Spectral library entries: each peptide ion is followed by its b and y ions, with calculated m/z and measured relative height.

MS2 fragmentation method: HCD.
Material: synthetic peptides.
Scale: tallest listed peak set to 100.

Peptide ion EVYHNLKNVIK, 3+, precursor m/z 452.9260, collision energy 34
147.113	100 = y1,
229.118	11 = b2,
260.197	48 = y2,
357.747	8 = y6^2,
359.265	11 = y3,
473.308	38 = y4,
483.298	71 = y8^2,
564.830	46 = y9^2,
601.403	23 = y5,
714.487	10 = y6,
828.530	45 = y7

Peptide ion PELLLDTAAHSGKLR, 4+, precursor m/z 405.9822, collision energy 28
175.119	8 = y1,
227.103	41 = b2,
233.142	1 = y6^3,
237.163	1 = y4^2,
256.821	1 = y7^3,
280.500	3 = y8^3,
280.679	3 = y5^2,
288.203	4 = y2,
314.182	7 = y9^3,
340.187	100 = b3,
349.209	44 = y6^2,
352.525	1 = y10^3,
384.727	44 = y7^2,
390.219	1 = y11^3,
416.298	2 = y3,
420.246	59 = y8^2,
453.271	73 = b4,
470.770	60 = y9^2,
473.319	17 = y4,
528.283	71 = y10^2,
560.352	52 = y5,
566.355	11 = b5,
584.825	4 = y11^2,
641.367	1 = y12^2,
681.382	10 = b6,
697.410	20 = y6,
768.448	10 = y7,
782.429	1 = b7,
839.485	3 = y8

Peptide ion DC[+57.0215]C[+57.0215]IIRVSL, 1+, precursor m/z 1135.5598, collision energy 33
219.134	2 = y2,
276.065	8 = b2,
436.096	44 = b3,
474.303	4 = y4,
549.180	31 = b4,
587.388	6 = y5,
662.264	8 = b5,
700.472	4 = y6,
818.365	20 = b6,
860.502	5 = y7,
917.433	4 = b7,
1004.465	9 = b8,
1020.533	100 = y8

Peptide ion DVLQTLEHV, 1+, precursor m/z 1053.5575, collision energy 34
215.103	22 = b2,
255.145	100 = y2,
328.187	21 = b3,
384.188	30 = y3,
456.245	13 = b4,
497.272	19 = y4,
557.293	26 = b5,
598.320	22 = y5,
670.377	8 = b6,
726.378	5 = y6,
799.420	9 = b7,
839.462	7 = y7,
936.479	17 = b8,
938.531	3 = y8

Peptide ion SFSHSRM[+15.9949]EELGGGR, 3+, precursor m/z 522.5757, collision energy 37
175.119	16 = y1,
230.137	2 = y5^2,
235.108	52 = b2,
289.162	13 = y3,
322.140	7 = b3,
346.183	100 = y4,
351.670	9 = b6^2,
425.187	2 = b7^2,
459.199	6 = b4,
459.267	66 = y5,
489.709	3 = b8^2,
510.748	3 = y9^2,
546.231	2 = b5,
554.264	68 = y10^2,
588.310	29 = y6,
622.794	33 = y11^2,
666.310	84 = y12^2,
717.353	16 = y7,
864.388	3 = y8

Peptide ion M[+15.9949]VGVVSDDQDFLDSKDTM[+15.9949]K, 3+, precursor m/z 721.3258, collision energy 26
147.113	9 = y1,
247.111	24 = b2,
304.133	15 = b3,
395.196	6 = y3,
403.201	9 = b4,
502.269	5 = b5,
704.328	5 = b7,
725.350	9 = y6,
787.338	9 = y13^2,
830.854	38 = y14^2,
880.388	57 = y15^2,
929.922	12 = y16^2,
953.461	8 = y8,
958.433	100 = y17^2,
1007.967	5 = y18^2,
1100.529	9 = y9,
1322.593	5 = b12

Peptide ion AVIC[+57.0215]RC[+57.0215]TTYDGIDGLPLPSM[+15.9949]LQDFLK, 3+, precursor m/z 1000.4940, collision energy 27
147.113	4 = y1,
171.113	4 = b2,
260.197	2 = y2,
284.197	3 = b3,
407.265	3 = y3,
522.292	3 = y4,
547.781	47 = y9^2,
600.329	2 = b5,
620.776	5 = b10^2,
649.287	14 = b11^2,
650.351	2 = y5,
652.850	37 = y11^2,
705.829	5 = b12^2,
709.392	2 = y12^2,
760.359	2 = b6,
763.342	5 = b13^2,
763.435	3 = y6,
791.853	19 = b14^2,
848.395	4 = b15^2,
861.407	6 = b7,
880.469	2 = y16^2,
910.470	5 = y7,
962.455	7 = b8,
997.502	3 = y8,
1045.506	2 = b19^2,
1094.555	52 = y9,
1125.518	11 = b9,
1207.639	5 = y10,
1240.545	8 = b10,
1297.566	12 = b11,
1304.692	100 = y11,
1410.650	4 = b12,
1474.797	2 = y13,
1525.677	5 = b13,
1582.699	12 = b14,
1589.824	3 = y14,
1695.783	25 = b15,
1905.920	2 = b17

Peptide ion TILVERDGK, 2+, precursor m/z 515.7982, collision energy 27
147.113	2 = y1,
204.134	35 = y2,
215.139	85 = b2,
319.161	2 = y3,
328.223	23 = b3,
352.190	2 = y6^2,
408.732	75 = y7^2,
427.292	3 = b4,
465.274	12 = y8^2,
475.262	7 = y4,
556.334	1 = b5,
604.305	23 = y5,
703.373	38 = y6,
712.435	1 = b6,
816.457	100 = y7,
827.462	20 = b7,
884.484	2 = b8,
929.541	1 = y8